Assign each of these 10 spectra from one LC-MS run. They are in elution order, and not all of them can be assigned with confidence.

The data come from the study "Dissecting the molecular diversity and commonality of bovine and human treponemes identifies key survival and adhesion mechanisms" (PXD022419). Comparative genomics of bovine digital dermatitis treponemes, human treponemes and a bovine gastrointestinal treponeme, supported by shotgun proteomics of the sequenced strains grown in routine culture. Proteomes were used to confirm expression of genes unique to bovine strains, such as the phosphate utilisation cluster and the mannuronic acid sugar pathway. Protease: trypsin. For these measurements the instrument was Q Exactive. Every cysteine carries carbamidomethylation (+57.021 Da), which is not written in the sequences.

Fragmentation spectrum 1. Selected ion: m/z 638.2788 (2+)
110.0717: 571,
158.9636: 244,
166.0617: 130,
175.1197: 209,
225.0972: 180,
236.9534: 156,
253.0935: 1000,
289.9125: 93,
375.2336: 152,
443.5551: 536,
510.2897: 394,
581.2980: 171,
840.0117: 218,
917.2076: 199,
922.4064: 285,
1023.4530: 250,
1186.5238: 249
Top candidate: DHTDESTDTVR [0.90]
Chemical formula: C49H78N16O24; Calculated monoisotopic mass: 1274.5375 Da; Precursor error: +4.4 ppm; Stretches of unproven order: D1-H2, D4-D8, T9-V10
Peak identities: 110.07 [immonium H], 175.12 [y1], 225.10 [a2], 253.09 [b2], 375.23 [y3], 922.41 [y8], 1023.45 [y9]

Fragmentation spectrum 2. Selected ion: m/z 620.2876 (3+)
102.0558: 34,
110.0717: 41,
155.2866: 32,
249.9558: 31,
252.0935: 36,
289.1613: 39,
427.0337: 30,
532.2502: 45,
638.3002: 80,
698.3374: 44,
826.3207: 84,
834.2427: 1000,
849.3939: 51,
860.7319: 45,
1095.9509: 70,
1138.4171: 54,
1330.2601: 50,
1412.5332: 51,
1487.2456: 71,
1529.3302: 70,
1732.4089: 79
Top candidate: GSAHGTDAELAPNPHDNR [0.60]
Peak identities: 102.06 [immonium E], 110.07 [immonium H], 289.16 [y2], 638.30 [y5], 826.32 [b9], 849.39 [y7]

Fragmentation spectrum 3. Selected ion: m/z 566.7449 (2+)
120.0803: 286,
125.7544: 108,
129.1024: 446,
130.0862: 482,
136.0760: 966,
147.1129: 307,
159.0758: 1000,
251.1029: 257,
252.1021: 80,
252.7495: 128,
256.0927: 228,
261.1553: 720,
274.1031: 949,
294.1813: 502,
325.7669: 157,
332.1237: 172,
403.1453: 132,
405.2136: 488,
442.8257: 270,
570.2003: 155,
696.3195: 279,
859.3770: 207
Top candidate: TGDYGTDEFK [0.99]
Chemical formula: C49H69N11O20; Calculated monoisotopic mass: 1131.4720 Da; Precursor error: +2.8 ppm; Stretches of unproven order: T1-G2, G5-E8
Peak identities: 120.08 [immonium F], 129.10 [y1-H2O], 130.09 [y1-NH3], 136.08 [immonium Y], 147.11 [y1], 159.08 [b2], 256.09 [b3-H2O], 274.10 [b3], 294.18 [y2], 403.15 [int(GTDE)], 405.21 [y3-H2O], 696.32 [y6], 859.38 [y7]

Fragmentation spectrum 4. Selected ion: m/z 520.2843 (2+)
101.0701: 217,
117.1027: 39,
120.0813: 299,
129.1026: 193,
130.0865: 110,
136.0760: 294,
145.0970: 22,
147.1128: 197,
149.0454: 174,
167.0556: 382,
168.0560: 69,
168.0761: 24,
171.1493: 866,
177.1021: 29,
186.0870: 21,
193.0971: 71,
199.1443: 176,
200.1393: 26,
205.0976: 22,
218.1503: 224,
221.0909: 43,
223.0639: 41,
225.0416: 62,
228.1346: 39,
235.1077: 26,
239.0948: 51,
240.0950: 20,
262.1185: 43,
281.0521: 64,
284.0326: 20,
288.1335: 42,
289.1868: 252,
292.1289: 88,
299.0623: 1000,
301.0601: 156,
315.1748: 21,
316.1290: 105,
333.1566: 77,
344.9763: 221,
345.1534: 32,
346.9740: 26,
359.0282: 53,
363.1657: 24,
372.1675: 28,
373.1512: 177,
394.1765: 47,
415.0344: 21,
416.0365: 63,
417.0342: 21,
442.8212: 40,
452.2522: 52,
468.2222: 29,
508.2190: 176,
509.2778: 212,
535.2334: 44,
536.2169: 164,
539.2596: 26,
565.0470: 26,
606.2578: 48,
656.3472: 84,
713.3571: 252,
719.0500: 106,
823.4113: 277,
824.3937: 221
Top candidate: VVQGFGYAAK [0.99]
Chemical formula: C49H74N12O13; Calculated monoisotopic mass: 1038.5498 Da; Precursor error: +4.1 ppm; Stretches of unproven order: none
Peak identities: 101.07 [immonium Q], 120.08 [immonium F], 129.10 [y1-H2O], 130.09 [y1-NH3], 136.08 [immonium Y], 147.11 [y1], 171.15 [a2], 177.10 [int(GF-CO)], 186.09 [int(QG)], 193.10 [int(GY-CO)], 199.14 [b2], 200.14 [y2-H2O], 205.10 [int(GF)], 218.15 [y2], 221.09 [int(GY)], 228.13 [int(VQ)], 235.11 [int(YA)], 262.12 [int(GFG)], 289.19 [y3], 292.13 [int(GYA)], 333.16 [int(QGF)], 363.17 [int(GYAA)], 452.25 [y4], 509.28 [y5], 656.35 [y6], 713.36 [y7], 824.39 [y8-NH3]

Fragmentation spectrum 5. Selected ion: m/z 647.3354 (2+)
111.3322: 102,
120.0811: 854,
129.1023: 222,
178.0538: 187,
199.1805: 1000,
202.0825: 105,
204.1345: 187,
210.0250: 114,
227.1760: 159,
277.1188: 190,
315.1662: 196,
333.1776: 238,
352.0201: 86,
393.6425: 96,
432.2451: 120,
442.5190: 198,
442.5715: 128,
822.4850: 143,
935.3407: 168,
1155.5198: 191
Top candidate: LIFEETEVEGK [0.90]
Chemical formula: C58H92N12O21; Calculated monoisotopic mass: 1292.6500 Da; Precursor error: +4.8 ppm; Stretches of unproven order: F3-E7, G10-K11
Peak identities: 120.08 [immonium F], 129.10 [y1-H2O], 199.18 [a2], 204.13 [y2], 227.18 [b2], 277.12 [int(FE)], 315.17 [y3-H2O], 333.18 [y3], 432.25 [y4]

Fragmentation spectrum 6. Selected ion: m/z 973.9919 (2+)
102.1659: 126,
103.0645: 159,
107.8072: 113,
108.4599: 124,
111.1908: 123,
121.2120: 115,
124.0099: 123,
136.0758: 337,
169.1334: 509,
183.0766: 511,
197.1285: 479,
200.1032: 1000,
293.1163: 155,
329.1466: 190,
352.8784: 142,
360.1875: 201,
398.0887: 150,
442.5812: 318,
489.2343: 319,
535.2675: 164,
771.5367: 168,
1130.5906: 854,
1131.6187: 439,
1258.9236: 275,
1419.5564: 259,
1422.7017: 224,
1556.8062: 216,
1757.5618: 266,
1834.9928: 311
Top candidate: AQEPVYEPLQGTVSSVDK [0.90]
Chemical formula: C85H135N21O31; Calculated monoisotopic mass: 1945.9633 Da; Precursor error: +3.1 ppm; Stretches of unproven order: A1-Q2, P4-V5, Y6-E7, P8-V13, S14-K18
Peak identities: 136.08 [immonium Y], 183.08 [b2-NH3], 200.10 [b2], 329.15 [b3], 360.19 [int(PVY)], 489.23 [int(EPVY)], 535.27 [y5], 1130.59 [y11], 1422.70 [y13]

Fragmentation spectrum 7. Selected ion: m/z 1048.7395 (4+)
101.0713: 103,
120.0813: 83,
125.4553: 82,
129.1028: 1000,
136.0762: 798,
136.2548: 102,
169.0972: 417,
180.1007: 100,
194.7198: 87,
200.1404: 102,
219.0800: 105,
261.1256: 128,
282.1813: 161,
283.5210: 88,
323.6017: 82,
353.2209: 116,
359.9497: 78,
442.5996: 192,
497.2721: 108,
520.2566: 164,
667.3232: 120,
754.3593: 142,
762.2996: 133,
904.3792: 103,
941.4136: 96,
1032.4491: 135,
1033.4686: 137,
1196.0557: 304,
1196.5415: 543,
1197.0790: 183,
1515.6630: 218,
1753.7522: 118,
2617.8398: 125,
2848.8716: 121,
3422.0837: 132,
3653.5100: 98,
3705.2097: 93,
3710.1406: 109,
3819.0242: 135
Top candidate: AAKPEDYEQYQLM(+15.99)AFPAIAGEVTHGSSAATTGESFGMNAK [0.60]
Peak identities: 101.07 [immonium Q], 120.08 [immonium F], 129.10 [y1-H2O], 136.08 [immonium Y], 169.10 [int(PA)], 200.14 [y2-H2O], 219.08 [int(M(+15.99)A)], 261.13 [int(LM(+15.99))], 282.18 [int(PAI)], 497.27 [b5], 520.26 [y5], 667.32 [y6], 754.36 [y7], 941.41 [b16-NH3^2], 1032.45 [b9], 1033.47 [b18-NH3^2], 1196.06 [y25^2], 1196.54 [y12-NH3], 1515.66 [y16], 1753.75 [y18]

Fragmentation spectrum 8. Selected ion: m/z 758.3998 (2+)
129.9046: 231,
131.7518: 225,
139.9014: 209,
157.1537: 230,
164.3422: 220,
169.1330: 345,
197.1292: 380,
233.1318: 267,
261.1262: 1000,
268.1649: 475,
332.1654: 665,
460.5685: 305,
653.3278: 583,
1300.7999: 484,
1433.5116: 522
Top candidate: M(+15.99)LAFALTVNSTFGK [0.60]
Peak identities: 197.13 [b2-CH4SO], 233.13 [a2], 261.13 [b2], 268.16 [b3-CH4SO], 332.17 [b3], 653.33 [y6]

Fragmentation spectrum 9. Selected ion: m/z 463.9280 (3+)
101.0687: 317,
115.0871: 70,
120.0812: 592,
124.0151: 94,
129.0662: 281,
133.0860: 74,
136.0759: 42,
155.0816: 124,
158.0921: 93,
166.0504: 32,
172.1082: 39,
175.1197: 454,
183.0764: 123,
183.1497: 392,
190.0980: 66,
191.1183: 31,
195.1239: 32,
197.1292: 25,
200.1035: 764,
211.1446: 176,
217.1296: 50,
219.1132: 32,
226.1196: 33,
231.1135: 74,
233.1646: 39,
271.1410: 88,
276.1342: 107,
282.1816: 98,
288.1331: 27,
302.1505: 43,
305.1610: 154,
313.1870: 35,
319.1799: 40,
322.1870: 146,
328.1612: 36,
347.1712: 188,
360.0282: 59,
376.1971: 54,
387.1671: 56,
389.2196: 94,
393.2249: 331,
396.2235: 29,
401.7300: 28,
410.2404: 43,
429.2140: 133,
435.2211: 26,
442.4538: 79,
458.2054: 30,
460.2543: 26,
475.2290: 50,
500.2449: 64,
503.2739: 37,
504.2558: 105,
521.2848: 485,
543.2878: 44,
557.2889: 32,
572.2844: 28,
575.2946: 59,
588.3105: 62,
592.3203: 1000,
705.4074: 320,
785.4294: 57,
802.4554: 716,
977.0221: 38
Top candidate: GAAQFLPLAQAFR [0.99]
Chemical formula: C65H100N18O16; Calculated monoisotopic mass: 1388.7565 Da; Precursor error: +4.1 ppm; Stretches of unproven order: G1-A2
Peak identities: 120.08 [immonium F], 129.07 [b2], 158.09 [y1-NH3], 172.11 [a3], 175.12 [y1], 183.15 [int(LP-CO)], 191.12 [int(AF-CO)], 200.10 [b3], 211.14 [int(LP)], 219.11 [int(AF)], 271.14 [int(AAQ)], 276.13 [int(QF)], 282.18 [int(PLA)], 305.16 [y2-NH3], 313.19 [int(LAQ)], 322.19 [y2], 328.16 [b4], 347.17 [int(AQF)], 376.20 [y3-NH3], 389.22 [int(QFL)], 393.22 [y3], 401.73 [y7^2], 410.24 [int(PLAQ)], 458.21 [b5-NH3], 460.25 [int(AQFL)], 475.23 [b5], 503.27 [y4-H2O], 504.26 [y4-NH3], 521.28 [y4], 575.29 [y5-NH3], 588.31 [b6], 592.32 [y5], 705.41 [y6], 785.43 [y7-NH3], 802.46 [y7]

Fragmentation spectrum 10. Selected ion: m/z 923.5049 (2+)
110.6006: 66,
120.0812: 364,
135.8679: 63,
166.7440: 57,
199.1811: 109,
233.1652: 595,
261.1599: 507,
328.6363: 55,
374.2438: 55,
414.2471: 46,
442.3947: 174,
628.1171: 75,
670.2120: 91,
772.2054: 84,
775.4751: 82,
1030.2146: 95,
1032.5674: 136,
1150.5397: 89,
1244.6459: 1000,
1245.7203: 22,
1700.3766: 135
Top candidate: FILLDPDAADSISVLTR [0.90]
Chemical formula: C83H136N20O27; Calculated monoisotopic mass: 1844.9884 Da; Precursor error: +3.7 ppm; Stretches of unproven order: F1-I2, L4-D5, P6-D7, A8-R17
Peak identities: 120.08 [immonium F], 233.17 [a2], 261.16 [b2], 374.24 [b3], 1032.57 [y10], 1244.65 [y12]